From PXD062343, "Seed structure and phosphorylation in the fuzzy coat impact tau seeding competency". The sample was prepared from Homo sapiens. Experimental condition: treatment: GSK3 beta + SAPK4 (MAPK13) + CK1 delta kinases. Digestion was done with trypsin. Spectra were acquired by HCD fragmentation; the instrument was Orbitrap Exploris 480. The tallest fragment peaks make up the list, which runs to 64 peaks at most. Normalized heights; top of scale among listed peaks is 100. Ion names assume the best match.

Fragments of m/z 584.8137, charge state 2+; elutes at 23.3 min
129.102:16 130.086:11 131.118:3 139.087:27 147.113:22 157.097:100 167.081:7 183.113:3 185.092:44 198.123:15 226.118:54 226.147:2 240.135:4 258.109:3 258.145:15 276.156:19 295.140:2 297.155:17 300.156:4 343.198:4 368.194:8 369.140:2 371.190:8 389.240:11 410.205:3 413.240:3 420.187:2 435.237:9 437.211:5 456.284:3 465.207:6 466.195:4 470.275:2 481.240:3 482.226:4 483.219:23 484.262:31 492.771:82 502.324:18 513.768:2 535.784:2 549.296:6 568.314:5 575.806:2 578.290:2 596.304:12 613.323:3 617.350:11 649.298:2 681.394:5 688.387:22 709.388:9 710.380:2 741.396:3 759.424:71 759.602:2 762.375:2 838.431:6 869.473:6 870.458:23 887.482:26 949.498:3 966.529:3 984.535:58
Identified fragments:
147.113,y1
276.156,y2
389.240,y3
502.324,y4
617.350,y5
688.387,y6
759.424,y7
887.482,y8
984.535,y9
492.771,y9(2+)
185.092,b2
410.205,b4
481.240,b5
129.102,y1-H2O
130.086,y1-NH3
258.145,y2-H2O
869.473,y8-H2O
870.458,y8-NH3
435.237,y8-H2O(2+)
966.529,y9-H2O
484.262,y9-NH3(2+)
167.081,b2-H2O
649.298,b7-H2O
762.375,b8-H2O
157.097,a2
575.806,parent-H2O(2+)
198.123,internal-PQ-CO
226.118,internal-PQ
258.109,internal-AAD
297.155,internal-PQA
300.156,internal-ADL
368.194,internal-PQAA
371.190,internal-AADL
413.240,internal-ADLL
483.219,internal-PQAAD
596.304,internal-PQAADL
Top candidate: [Delta:H(2)C(2)]-ASPQAADLLEK
Confidence: tentative
Neutral mass: 1167.613 Da